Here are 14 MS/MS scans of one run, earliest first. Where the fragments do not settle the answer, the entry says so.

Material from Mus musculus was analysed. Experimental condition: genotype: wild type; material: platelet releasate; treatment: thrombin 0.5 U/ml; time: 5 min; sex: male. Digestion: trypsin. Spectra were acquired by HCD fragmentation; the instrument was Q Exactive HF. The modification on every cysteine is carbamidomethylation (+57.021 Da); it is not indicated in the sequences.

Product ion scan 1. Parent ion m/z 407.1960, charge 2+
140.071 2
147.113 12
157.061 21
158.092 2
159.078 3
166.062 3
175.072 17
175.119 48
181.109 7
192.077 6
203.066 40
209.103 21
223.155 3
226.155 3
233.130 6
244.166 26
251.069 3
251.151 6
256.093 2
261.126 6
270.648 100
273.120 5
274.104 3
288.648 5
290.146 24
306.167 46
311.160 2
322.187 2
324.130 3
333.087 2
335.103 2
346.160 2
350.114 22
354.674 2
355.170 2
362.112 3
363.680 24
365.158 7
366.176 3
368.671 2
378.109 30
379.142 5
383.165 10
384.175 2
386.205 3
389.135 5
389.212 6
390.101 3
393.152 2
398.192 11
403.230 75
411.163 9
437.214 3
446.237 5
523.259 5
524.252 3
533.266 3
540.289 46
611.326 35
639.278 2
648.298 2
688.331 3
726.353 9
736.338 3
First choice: SDAHLDR, 99%
Formula: C32H52N12O13; Calculated monoisotopic mass: 812.3777 Da; Organism: Mus musculus; Measured neutral mass: 812.377 Da; Peptide ends: one end was not made by the enzyme
Assignments:
* 158.09 = y_1-17
* 175.07 = a_2
* 175.12 = y_1
* 181.11 = int(AH-28)
* 203.07 = b_2
* 209.10 = int(AH)
* 223.16 = int(HL-28)
* 251.15 = int(HL)
* 256.09 = b_3-18
* 270.65 = y_4(2+)
* 273.12 = y_2-17
* 274.10 = b_3
* 290.15 = y_2
* 306.17 = y_5(2+)
* 322.19 = int(AHL)
* 324.13 = int(DAH)
* 354.67 = y_6-18(2+)
* 355.17 = y_6-17(2+)
* 363.68 = y_6(2+)
* 366.18 = int(HLD)
* 383.17 = a_4
* 386.21 = y_3-17
* 393.15 = b_4-18
* 398.19 = precursor-18(2+)
* 403.23 = y_3
* 411.16 = b_4
* 437.21 = int(DAHL)
* 523.26 = y_4-17
* 524.25 = b_5
* 540.29 = y_4
* 611.33 = y_5
* 639.28 = b_6
* 726.35 = y_6

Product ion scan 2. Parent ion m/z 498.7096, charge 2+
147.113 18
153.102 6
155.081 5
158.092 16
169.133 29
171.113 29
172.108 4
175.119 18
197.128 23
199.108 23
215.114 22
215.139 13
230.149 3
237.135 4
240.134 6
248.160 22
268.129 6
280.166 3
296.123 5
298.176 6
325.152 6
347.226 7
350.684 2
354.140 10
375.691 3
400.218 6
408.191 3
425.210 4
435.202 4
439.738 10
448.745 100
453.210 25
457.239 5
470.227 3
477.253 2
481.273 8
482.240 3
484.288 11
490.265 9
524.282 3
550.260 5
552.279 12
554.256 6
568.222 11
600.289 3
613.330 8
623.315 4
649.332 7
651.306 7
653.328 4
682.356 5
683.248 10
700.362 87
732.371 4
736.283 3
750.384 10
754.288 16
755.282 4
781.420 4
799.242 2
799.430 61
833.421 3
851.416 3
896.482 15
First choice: ELADCCTK, 90%
Formula: C38H65N11O16S2; Calculated monoisotopic mass: 995.4052 Da; Organism: Mus musculus; Measured neutral mass: 995.405 Da; Peptide ends: one end was not made by the enzyme
Assignments:
* 147.11 = y_1
* 215.14 = a_2
* 230.15 = y_2-18
* 248.16 = y_2
* 408.19 = y_3
* 568.22 = y_4
* 683.25 = y_5
* 754.29 = y_6

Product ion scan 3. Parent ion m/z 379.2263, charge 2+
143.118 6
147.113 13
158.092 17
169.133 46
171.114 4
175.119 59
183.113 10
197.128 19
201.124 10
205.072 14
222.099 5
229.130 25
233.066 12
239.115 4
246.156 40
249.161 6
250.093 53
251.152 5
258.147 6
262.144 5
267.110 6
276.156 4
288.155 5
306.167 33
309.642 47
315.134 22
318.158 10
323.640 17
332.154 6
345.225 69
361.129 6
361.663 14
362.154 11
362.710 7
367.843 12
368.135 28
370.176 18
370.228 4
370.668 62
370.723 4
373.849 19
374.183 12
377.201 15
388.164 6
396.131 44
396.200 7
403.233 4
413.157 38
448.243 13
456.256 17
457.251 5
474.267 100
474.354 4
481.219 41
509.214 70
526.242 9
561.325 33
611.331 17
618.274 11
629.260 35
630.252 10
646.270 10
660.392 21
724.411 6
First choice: PVLATEK, 90%
Formula: C34H60N8O11; Calculated monoisotopic mass: 756.4382 Da; Organism: Mus musculus; Measured neutral mass: 756.438 Da; Peptide ends: one end was not made by the enzyme
Assignments:
* 147.11 = y_1
* 169.13 = a_2
* 197.13 = b_2
* 258.15 = y_2-18
* 276.16 = y_2
* 370.23 = precursor-18(2+)
* 377.20 = y_3
* 448.24 = y_4
* 561.33 = y_5
* 611.33 = b_6
* 660.39 = y_6

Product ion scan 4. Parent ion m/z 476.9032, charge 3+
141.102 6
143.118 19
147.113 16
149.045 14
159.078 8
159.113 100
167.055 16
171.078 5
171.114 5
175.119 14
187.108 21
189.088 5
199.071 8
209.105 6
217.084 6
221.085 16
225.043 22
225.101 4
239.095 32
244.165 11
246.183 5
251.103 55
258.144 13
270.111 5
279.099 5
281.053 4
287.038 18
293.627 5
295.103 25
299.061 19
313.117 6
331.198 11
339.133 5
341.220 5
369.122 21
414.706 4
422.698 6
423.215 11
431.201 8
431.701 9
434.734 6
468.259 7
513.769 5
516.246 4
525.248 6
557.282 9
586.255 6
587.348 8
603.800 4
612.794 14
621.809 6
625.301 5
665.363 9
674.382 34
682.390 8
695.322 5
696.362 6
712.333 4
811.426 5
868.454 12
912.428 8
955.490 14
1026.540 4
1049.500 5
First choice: SVESASGETLHSPK, 99%
Formula: C59H97N17O24; Calculated monoisotopic mass: 1427.6892 Da; Organism: Mus musculus; Measured neutral mass: 1427.688 Da; Peptide ends: one end was not made by the enzyme
Assignments:
* 147.11 = y_1
* 159.11 = a_2
* 187.11 = b_2
* 244.17 = y_2
* 331.20 = y_3
* 434.73 = y_8(2+)
* 468.26 = y_4
* 513.77 = y_10(2+)
* 557.28 = y_11(2+)
* 612.79 = y_12-18(2+)
* 621.81 = y_12(2+)
* 665.36 = y_6-17
* 682.39 = y_6
* 811.43 = y_7
* 868.45 = y_8
* 955.49 = y_9
* 1026.54 = y_10

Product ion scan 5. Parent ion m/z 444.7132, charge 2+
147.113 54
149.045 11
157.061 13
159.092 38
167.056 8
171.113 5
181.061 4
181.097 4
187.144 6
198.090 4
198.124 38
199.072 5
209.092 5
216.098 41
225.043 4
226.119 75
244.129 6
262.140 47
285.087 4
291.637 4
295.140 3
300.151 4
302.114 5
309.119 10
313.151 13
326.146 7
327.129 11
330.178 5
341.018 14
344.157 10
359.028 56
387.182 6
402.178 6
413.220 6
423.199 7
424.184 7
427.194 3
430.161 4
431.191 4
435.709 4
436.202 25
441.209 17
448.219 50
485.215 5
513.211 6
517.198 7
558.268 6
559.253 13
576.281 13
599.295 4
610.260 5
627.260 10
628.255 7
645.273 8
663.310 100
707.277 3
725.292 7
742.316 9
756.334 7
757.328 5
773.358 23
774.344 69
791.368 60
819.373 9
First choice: PQSQWDK, 99%
Formula: C39H57N11O13; Calculated monoisotopic mass: 887.4137 Da; Organism: Mus musculus; Measured neutral mass: 887.412 Da; Peptide ends: one end was not made by the enzyme
Assignments:
* 147.11 = y_1
* 159.09 = Imm-W
* 198.12 = a_2
* 209.09 = b_2-17
* 216.10 = int(QS)
* 226.12 = b_2
* 244.13 = y_2-18
* 262.14 = y_2
* 295.14 = b_3-18
* 302.11 = int(WD)
* 313.15 = b_3
* 326.15 = int(QSQ-18)
* 344.16 = int(QSQ)
* 387.18 = y_6-18(2+)
* 402.18 = int(SQW)
* 423.20 = b_4-18
* 424.18 = b_4-17
* 431.19 = y_3-17
* 435.71 = precursor-18(2+)
* 436.20 = precursor-17(2+)
* 441.21 = b_4
* 448.22 = y_3
* 558.27 = y_4-18
* 559.25 = y_4-17
* 576.28 = y_4
* 610.26 = b_5-17
* 663.31 = y_5
* 725.29 = b_6-17
* 742.32 = b_6
* 773.36 = y_6-18
* 774.34 = y_6-17
* 791.37 = y_6

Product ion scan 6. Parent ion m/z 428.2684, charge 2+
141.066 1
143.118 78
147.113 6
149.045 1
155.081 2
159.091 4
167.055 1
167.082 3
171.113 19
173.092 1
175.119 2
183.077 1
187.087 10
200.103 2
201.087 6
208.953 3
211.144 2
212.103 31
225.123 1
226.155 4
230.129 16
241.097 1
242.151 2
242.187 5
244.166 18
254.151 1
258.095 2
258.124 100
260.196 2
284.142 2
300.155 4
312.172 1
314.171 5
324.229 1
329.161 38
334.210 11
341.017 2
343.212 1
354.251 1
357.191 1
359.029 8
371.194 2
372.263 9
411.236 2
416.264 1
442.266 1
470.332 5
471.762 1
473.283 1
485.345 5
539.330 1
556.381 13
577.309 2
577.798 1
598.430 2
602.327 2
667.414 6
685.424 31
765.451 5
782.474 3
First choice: GIEAIKPK, 99%
Formula: C39H70N10O11; Calculated monoisotopic mass: 854.5226 Da; Organism: Mus musculus; Measured neutral mass: 854.522 Da; Peptide ends: one end was not made by the enzyme
Assignments:
* 143.12 = a_2
* 147.11 = y_1
* 171.11 = b_2
* 173.09 = int(EA-28)
* 183.08 = int(EA-18)
* 201.09 = int(EA)
* 226.16 = y_2-18
* 242.19 = int(IK)
* 244.17 = y_2
* 300.16 = b_3
* 314.17 = int(IEA)
* 334.21 = y_6-18(2+)
* 343.21 = y_6(2+)
* 354.25 = y_3-18
* 371.19 = b_4
* 372.26 = y_3
* 442.27 = int(EAIK)
* 485.35 = y_4
* 556.38 = y_5
* 667.41 = y_6-18
* 685.42 = y_6

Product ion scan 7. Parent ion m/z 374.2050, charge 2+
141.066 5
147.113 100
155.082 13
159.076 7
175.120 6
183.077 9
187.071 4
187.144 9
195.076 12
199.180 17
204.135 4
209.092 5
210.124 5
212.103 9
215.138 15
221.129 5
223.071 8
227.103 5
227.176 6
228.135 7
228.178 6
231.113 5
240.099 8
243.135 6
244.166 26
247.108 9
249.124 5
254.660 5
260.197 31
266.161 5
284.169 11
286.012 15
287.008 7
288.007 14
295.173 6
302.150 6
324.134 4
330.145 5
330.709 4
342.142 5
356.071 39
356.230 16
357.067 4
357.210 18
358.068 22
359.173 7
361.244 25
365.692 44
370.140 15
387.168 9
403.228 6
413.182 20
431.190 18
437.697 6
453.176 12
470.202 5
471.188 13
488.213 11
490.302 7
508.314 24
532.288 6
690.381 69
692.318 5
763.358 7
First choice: GE[Dehydrated]AFTLK, 70%
Measured neutral mass: 746.395 Da
Assignments:
* 141.07 = a_2
* 147.11 = y_1
* 155.08 = int(E[Dehydrated]A-28)
* 183.08 = int(E[Dehydrated]A)
* 187.14 = int(TL-28)
* 212.10 = a_3
* 215.14 = int(TL)
* 221.13 = int(FT-28)
* 231.11 = int(FT-18)
* 240.10 = b_3
* 249.12 = int(FT)
* 254.66 = y_4(2+)
* 260.20 = y_2
* 330.15 = int(E[Dehydrated]AF)
* 359.17 = a_4
* 361.24 = y_3
* 365.69 = precursor-17(2+)
* 387.17 = b_4
* 431.19 = int(E[Dehydrated]AFT)
* 470.20 = b_5-18
* 488.21 = b_5
* 490.30 = y_4-18
* 508.31 = y_4
* 690.38 = y_6

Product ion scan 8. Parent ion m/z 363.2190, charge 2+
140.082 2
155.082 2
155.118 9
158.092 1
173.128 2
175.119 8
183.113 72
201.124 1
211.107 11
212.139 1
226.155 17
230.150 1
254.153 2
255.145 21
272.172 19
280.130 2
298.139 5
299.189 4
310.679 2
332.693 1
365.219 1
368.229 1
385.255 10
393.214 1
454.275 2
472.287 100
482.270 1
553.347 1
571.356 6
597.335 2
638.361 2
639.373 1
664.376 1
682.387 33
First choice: AT[Dehydrated]SVLPR, 80%; alternatively AT[Dehydrated]VSLPR, 10%
Measured neutral mass: 724.423 Da
Assignments for the leading candidate:
* 155.08 = b_2
* 158.09 = y_1-17
* 175.12 = y_1
* 255.15 = y_2-17
* 272.17 = y_2
* 368.23 = y_3-17
* 385.26 = y_3
* 553.35 = y_5-18
* 571.36 = y_5

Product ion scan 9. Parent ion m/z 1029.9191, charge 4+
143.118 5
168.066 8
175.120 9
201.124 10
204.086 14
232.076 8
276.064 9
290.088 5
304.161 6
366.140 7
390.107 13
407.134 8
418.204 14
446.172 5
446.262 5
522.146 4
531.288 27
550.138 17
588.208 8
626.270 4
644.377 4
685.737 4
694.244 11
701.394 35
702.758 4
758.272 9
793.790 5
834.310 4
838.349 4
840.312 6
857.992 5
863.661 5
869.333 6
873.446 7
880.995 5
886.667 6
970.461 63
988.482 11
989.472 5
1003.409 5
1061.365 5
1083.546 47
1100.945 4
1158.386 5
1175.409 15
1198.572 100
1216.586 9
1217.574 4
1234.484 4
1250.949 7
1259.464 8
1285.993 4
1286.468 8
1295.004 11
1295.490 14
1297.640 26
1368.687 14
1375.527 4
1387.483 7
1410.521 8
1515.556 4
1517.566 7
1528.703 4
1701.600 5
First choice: CDNCPYNHNPDQADTDKNGEGDACAVDID[Dehydrated]GDGILNER, 85%
Formula: C163H246N52O68S3; Calculated monoisotopic mass: 4115.6552 Da; Organism: Mus musculus; Measured neutral mass: 4115.647 Da
Assignments:
* 175.12 = y_1
* 232.08 = int(AC)
* 276.06 = b_2
* 304.16 = y_2
* 390.11 = b_3
* 418.20 = y_3
* 446.17 = int(CAVD)
* 522.15 = a_4
* 531.29 = y_4
* 550.14 = b_4
* 588.21 = b_9(2+)
* 626.27 = int(PYNHN)
* 644.38 = y_5
* 685.74 = b_11-17(2+)
* 694.24 = b_11(2+)
* 701.39 = y_6
* 758.27 = b_12(2+)
* 793.79 = b_13(2+)
* 863.66 = b_23(3+)
* 873.45 = y_8
* 970.46 = y_9
* 1061.37 = b_8
* 1083.55 = y_10
* 1158.39 = b_9-17
* 1175.41 = b_9
* 1198.57 = y_11
* 1250.95 = b_22-17(2+)
* 1259.46 = b_22(2+)
* 1285.99 = b_23-18(2+)
* 1286.47 = b_23-17(2+)
* 1295.00 = b_23(2+)
* 1297.64 = y_12
* 1368.69 = y_13
* 1387.48 = b_11
* 1410.52 = b_25(2+)
* 1515.56 = b_12
* 1517.57 = b_27(2+)
* 1528.70 = y_14
* 1701.60 = b_14

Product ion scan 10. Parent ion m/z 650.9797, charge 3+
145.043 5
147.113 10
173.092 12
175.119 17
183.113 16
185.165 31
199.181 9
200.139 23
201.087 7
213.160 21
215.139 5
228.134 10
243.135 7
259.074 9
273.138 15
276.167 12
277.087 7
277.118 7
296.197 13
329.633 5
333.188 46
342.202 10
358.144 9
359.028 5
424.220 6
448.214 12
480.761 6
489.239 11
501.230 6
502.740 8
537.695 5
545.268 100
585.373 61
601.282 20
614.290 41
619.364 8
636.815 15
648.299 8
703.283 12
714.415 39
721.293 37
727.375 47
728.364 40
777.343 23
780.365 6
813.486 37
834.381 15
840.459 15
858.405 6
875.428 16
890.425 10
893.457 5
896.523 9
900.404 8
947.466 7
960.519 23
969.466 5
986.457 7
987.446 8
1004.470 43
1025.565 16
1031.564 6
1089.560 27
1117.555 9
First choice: NLKQEDFELLCP[Oxidation]DGTR, 70%
Measured neutral mass: 1949.917 Da
Assignments:
* 175.12 = y_1
* 200.14 = a_2
* 228.13 = b_2
* 276.17 = y_2
* 333.19 = y_3
* 448.21 = y_4
* 501.23 = int(KQED)
* 502.74 = b_8(2+)
* 703.28 = y_6-18
* 721.29 = y_6
* 728.36 = b_6
* 834.38 = y_7
* 858.41 = b_7-17
* 875.43 = b_7
* 947.47 = y_8
* 986.46 = b_8-18
* 987.45 = b_8-17
* 1004.47 = b_8
* 1089.56 = a_9
* 1117.56 = b_9

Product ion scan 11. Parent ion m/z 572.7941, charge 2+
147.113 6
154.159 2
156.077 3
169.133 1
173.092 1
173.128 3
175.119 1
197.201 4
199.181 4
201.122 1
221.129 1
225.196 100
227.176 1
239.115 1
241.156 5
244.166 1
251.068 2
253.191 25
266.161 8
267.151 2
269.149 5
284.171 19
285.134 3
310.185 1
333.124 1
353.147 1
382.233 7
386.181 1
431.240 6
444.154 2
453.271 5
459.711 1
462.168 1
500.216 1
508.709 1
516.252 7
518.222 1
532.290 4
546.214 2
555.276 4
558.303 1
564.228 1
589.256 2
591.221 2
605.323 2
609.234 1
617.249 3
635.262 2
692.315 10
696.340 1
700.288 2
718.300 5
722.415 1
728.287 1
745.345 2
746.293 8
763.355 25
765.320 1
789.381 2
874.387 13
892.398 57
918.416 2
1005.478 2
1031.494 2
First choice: none found
Measured neutral mass: 1143.574 Da

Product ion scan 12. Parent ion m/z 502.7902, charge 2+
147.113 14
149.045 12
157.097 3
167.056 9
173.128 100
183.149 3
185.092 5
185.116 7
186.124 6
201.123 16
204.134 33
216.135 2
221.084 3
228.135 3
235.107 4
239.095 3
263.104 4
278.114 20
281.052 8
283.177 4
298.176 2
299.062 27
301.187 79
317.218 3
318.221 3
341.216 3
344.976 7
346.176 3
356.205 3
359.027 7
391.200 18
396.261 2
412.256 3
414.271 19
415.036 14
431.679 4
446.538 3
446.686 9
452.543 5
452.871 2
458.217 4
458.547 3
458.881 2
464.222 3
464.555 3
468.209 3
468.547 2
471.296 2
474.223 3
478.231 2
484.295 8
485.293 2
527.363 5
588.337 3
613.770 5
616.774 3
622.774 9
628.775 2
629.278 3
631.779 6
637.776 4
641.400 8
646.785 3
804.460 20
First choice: SIYNLLPGK, 99%
Formula: C47H77N11O13; Calculated monoisotopic mass: 1003.5702 Da; Organism: Mus musculus; Measured neutral mass: 1003.566 Da; Peptide ends: one end was not made by the enzyme
Assignments:
* 147.11 = y_1
* 173.13 = a_2
* 186.12 = y_2-18
* 201.12 = b_2
* 204.13 = y_2
* 228.14 = int(NL)
* 278.11 = int(YN)
* 283.18 = y_3-18
* 301.19 = y_3
* 341.22 = int(NLL)
* 346.18 = b_3-18
* 391.20 = int(IYN)
* 396.26 = y_4-18
* 414.27 = y_4
* 478.23 = b_4
* 641.40 = y_6
* 804.46 = y_7

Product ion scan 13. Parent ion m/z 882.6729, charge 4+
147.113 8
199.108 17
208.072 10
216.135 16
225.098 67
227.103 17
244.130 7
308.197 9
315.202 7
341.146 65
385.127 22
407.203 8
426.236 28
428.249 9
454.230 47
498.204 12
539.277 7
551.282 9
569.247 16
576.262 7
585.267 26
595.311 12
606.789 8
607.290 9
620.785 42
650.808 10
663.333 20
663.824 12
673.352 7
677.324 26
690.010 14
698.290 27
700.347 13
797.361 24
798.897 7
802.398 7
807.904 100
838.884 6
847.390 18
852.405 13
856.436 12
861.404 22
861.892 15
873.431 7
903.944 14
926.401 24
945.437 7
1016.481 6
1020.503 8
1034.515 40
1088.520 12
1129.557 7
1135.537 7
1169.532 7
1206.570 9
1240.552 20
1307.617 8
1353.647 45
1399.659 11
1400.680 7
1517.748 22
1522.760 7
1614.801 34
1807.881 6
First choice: SHCIAEVEKDAIPENLP[Oxidation]PLTADFAEDKDVCK, 15%; alternatively SHCIAEVEKDAIPENLPP[Oxidation]LTADFAEDKDVCK, 15%
Measured neutral mass: 3526.662 Da
Assignments for the leading candidate:
* 147.11 = y_1
* 225.10 = b_2
* 341.15 = int(PEN)
* 385.13 = b_3
* 428.25 = int(KDAI)
* 454.23 = int(IPEN)
* 498.20 = b_4
* 569.25 = b_5
* 576.26 = b_10-18(2+)
* 585.27 = b_10(2+)
* 620.79 = b_11(2+)
* 677.32 = b_12(2+)
* 698.29 = b_6
* 797.36 = b_7
* 838.88 = b_15-17(2+)
* 847.39 = b_15(2+)
* 852.41 = y_15-18(2+)
* 861.40 = y_15(2+)
* 903.94 = b_16(2+)
* 926.40 = b_8
* 1135.54 = y_20-18(2+)
* 1169.53 = b_10
* 1240.55 = b_11
* 1353.65 = b_12

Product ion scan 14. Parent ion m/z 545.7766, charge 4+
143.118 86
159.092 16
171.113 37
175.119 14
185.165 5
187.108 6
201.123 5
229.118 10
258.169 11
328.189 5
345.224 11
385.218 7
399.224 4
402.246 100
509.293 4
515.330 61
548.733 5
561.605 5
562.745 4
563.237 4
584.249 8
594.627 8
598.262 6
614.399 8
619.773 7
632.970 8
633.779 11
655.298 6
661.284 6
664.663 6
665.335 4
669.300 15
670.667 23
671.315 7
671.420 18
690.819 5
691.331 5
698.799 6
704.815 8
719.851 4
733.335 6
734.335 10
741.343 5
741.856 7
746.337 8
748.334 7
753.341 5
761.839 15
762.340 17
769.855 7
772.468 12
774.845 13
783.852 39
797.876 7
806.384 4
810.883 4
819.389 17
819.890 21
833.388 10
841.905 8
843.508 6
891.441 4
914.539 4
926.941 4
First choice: AVLDVAETGTEAAAATGVIGGIR with a calcium ion in place of two protons (+37.947 Da); the site is not settled, 90%
Organism: Mus musculus; Measured neutral mass: 2179.077 Da
Assignments:
* 143.12 = a_2
* 171.11 = b_2
* 175.12 = y_1
* 201.12 = int(LD-28)
* 229.12 = int(LD)
* 258.17 = y_5(2+)
* 328.19 = int(VLD)
* 345.22 = y_3
* 385.22 = y_4-17
* 399.22 = b_4
* 402.25 = y_4
* 515.33 = y_5
* 614.40 = y_6
* 671.42 = y_7
* 772.47 = y_8
* 797.88 = y_17-17(2+)
* 806.38 = y_17(2+)
* 833.39 = y_18-17(2+)
* 841.91 = y_18(2+)
* 843.51 = y_9
* 891.44 = y_19(2+)
* 914.54 = y_10